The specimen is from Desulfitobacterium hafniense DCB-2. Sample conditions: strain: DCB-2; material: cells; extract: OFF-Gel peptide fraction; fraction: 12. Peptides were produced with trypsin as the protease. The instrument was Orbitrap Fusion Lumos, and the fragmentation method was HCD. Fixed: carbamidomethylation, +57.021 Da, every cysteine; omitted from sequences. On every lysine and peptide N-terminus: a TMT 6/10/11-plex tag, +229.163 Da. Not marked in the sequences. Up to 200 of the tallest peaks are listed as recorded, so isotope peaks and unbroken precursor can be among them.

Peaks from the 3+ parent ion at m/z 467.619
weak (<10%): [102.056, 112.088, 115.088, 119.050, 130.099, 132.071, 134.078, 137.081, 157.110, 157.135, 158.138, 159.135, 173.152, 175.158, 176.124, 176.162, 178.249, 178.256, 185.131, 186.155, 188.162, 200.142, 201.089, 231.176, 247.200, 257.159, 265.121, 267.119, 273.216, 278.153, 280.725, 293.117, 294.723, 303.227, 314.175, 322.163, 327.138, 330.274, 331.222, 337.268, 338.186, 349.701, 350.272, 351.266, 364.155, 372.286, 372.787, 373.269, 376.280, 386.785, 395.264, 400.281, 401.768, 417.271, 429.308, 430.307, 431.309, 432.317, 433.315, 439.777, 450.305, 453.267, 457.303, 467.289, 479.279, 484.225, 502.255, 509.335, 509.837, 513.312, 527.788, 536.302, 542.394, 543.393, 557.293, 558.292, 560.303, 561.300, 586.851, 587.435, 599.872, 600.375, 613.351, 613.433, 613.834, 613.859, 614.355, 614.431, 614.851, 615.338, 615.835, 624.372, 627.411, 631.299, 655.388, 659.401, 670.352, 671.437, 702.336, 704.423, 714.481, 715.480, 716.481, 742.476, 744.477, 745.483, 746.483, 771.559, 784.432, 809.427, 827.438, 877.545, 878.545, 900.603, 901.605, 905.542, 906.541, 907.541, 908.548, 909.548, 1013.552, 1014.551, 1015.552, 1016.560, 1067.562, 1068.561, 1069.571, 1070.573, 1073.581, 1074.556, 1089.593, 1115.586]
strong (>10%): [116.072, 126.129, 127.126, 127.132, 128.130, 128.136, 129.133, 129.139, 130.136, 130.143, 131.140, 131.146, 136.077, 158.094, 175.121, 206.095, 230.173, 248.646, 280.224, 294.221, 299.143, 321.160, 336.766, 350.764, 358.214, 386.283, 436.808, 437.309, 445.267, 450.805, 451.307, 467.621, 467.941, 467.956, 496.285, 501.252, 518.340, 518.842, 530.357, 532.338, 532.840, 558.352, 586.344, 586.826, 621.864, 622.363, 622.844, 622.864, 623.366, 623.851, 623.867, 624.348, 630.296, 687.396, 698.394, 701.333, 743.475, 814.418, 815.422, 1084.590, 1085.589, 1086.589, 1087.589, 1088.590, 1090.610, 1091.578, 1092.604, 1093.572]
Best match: KIAEYYR, 0.99
Formula: C60[13C]8H107N13[15N]2O16; Monoisotopic mass: 1399.8229 Da; Bonds covered: 6 of 6; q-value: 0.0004; Organism: Desulfitobacterium hafniense; Residues the ladder does not order: none
Ions assigned: 102.056 imm E | 112.088 imm R-NH3 | 126.129 tag reporter | 127.126 tag reporter | 127.132 tag reporter | 128.130 tag reporter | 128.136 tag reporter | 129.133 tag reporter | 129.139 tag reporter | 130.136 tag reporter | 130.143 tag reporter | 131.140 tag reporter | 131.146 tag reporter | 136.077 imm Y | 137.081 imm Y isotope | 157.110 y1-H2O | 158.094 y1-NH3 | 175.121 y1 | 176.124 y1 isotope | 230.173 tag ion | 231.176 tag ion isotope | 294.221 b1²⁺ | 294.723 b1²⁺ isotope | 314.175 int. IAE | 321.160 y2-NH3 | 322.163 y2-NH3 isotope | 338.186 y2 | 350.764 b2²⁺ | 351.266 b2²⁺ isotope | 364.155 int. AEY | 386.283 b3²⁺ | 386.785 b3²⁺ isotope | 450.805 b4²⁺ | 451.307 b4²⁺ isotope | 467.621 precursor³⁺ | 467.956 precursor³⁺ isotope | 484.225 y3-NH3 | 501.252 y3 | 502.255 y3 isotope | 532.338 b5²⁺ | 532.840 b5²⁺ isotope | 587.435 b1 | 630.296 y4 | 631.299 y4 isotope | 701.333 y5 | 702.336 y5 isotope | 771.559 b3 | 814.418 y6 | 815.422 y6 isotope | 900.603 b4 | 901.605 b4 isotope